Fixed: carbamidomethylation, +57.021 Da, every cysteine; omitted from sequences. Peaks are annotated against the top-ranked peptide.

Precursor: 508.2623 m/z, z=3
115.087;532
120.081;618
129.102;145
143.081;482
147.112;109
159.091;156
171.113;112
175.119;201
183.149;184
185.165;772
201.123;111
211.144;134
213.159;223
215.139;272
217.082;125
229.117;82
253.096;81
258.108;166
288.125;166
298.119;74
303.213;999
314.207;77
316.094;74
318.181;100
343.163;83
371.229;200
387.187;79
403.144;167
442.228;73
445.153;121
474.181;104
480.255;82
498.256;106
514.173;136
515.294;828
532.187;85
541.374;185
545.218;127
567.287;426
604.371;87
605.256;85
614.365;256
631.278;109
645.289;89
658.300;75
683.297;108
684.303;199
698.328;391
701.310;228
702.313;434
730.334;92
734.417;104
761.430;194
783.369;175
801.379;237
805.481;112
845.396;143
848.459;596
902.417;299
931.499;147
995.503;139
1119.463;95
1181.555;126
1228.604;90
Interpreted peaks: 175.119 = y1 +R, 303.213 = y2 +K, 515.294 = y4 +PD, 614.365 = y5 +V, 761.430 = y6 +F, 848.459 = y7 +S, 995.503 = y8 +M(ox), 498.256 = y8^2, 213.159 = b2 +IV, 931.499 = y8-CH4SO, 185.165 = a2, 314.207 = a3, 120.081 = immonium F, 159.091 = immonium W
Proposed sequence: IVEWM(ox)SFVPDKR, secure
Theoretical neutral mass: 1521.7650 Da | Error: +0.1 ppm | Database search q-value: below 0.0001 | Protein's organism: Sordaria macrospora | Measured neutral mass: 1521.765 Da | Order not shown by the fragments: I1-V2, E3-W4, P9-D10

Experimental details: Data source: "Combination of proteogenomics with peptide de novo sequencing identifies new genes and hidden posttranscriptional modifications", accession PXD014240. The sample analysed here came from Sordaria macrospora. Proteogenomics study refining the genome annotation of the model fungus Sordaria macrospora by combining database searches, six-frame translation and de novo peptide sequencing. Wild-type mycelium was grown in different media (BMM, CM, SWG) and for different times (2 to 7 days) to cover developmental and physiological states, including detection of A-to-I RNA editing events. Sample details: strain: R19027 (wild type); genotype: wild type; genome: PRJNA391581; material: mycelium; time: 7 days; medium: BMM liquid medium; method: trypsin digestion, pH 8. Peptides were produced with trypsin as the protease.